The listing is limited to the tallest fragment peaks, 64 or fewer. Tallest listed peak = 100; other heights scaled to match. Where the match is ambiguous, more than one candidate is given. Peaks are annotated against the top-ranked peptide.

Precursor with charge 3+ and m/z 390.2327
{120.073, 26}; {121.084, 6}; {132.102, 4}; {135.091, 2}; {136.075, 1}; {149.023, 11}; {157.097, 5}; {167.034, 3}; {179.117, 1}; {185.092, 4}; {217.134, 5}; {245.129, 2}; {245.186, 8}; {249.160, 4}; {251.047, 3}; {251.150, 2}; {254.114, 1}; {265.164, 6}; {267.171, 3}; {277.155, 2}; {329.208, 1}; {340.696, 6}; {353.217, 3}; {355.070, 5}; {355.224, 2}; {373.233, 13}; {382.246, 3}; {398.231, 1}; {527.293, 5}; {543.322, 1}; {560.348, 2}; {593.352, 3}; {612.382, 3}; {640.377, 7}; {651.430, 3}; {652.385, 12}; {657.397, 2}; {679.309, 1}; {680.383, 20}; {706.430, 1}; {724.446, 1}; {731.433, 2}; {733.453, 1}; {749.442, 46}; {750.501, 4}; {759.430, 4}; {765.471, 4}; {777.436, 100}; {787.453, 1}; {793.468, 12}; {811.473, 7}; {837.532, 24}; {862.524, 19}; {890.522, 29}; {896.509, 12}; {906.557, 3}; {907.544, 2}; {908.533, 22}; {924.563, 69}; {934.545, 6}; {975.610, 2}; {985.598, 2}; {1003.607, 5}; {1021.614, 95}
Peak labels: {"y1": 132.102, "a2": 217.134, "b2": 245.129, "y2": 245.186, "y3": 382.246, "internal-PSSVR": 527.293, "internal-PSSVRI": 640.377, "y5": 651.430, "y6": 750.501, "b7": 787.453, "y7": 837.532, "y8-H2O": 906.557, "y8-NH3": 907.544, "y8": 924.563, "y9-H2O": 1003.607, "y9": 1021.614}
Call: FPSSVRIHLL (99%)
Molecular formula: C55H89N15O13; Calculated monoisotopic mass: 1167.6764 Da; Intensity explained: 36%; Source protein: Replication factor C subunit 5 (RFC5, P40937); Neutral mass: 1167.676 Da

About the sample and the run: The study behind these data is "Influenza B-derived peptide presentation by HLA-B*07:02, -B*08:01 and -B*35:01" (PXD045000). Organism: Homo sapiens. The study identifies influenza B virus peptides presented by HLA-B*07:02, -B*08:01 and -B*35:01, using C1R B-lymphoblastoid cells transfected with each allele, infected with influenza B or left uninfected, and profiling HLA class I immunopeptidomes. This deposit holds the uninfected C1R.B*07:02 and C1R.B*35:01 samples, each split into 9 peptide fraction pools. Recorded for this sample: strain: C1R.B*07:02; material: B-lymphoblastoid cells; genotype: transfected with HLA-B*07:02; treatment: uninfected; extract: HLA class I peptides immunopurified with W6/32 antibody; fraction: pool 8. Protease treatment was omitted before the peptides were measured. Acquisition instrument: Q Exactive.